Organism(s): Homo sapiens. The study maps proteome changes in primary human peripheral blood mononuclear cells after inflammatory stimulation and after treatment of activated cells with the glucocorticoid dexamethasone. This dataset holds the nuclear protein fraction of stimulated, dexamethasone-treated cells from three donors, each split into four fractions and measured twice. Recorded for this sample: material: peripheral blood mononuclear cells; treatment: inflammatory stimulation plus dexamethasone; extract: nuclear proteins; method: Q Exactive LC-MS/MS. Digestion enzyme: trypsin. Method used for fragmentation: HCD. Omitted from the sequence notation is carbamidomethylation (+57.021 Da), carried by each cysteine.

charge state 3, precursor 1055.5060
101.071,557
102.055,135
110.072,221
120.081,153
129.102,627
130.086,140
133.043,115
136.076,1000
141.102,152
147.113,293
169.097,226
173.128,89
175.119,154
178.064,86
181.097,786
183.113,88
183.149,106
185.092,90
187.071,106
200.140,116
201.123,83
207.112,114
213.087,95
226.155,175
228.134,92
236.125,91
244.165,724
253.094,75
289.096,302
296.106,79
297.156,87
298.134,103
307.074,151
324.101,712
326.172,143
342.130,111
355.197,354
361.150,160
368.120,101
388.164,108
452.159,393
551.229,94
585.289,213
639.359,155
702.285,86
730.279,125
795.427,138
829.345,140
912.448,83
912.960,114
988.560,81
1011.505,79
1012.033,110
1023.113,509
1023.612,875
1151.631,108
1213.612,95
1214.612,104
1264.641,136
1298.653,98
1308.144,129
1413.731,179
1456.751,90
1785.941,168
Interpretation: YCQVSFQDDHVSLESAFTVRPLPDEPK - very likely
Modifications: only the fixed ones | Elemental formula: C140H210N36O46S | Explained intensity: 52% | Bonds covered: 9 of 26 | Protein match: Structural maintenance of chromosomes flexible hinge domain-containing protein 1 (SMCHD1, A6NHR9) | Position in protein: 1123-1149 | Organism: Homo sapiens | Precursor neutral mass: 3163.496 Da
Ions assigned: 147.113 [y(1)], 244.165 [y(2)], 585.289 [y(5)], 795.427 [y(7)], 1151.631 [y(10)], 1785.941 [y(16)], 324.101 [b(2)], 452.159 [b(3)], 551.229 [b(4)], 129.102 [y(1)-H2O], 130.086 [y(1)-NH3], 226.155 [y(2)-H2O], 355.197 [y(3)-H2O], 1298.653 [y(23)-H2O++], 296.106 [a(2)], 326.172 [internal LPD], 342.130 [internal PDE], 368.120 [internal DDH], 388.164 [internal CQV], 101.071 [Q immonium], 102.055 [E immonium], 110.072 [H immonium], 120.081 [F immonium], 133.043 [C(cam) immonium], 136.076 [Y immonium]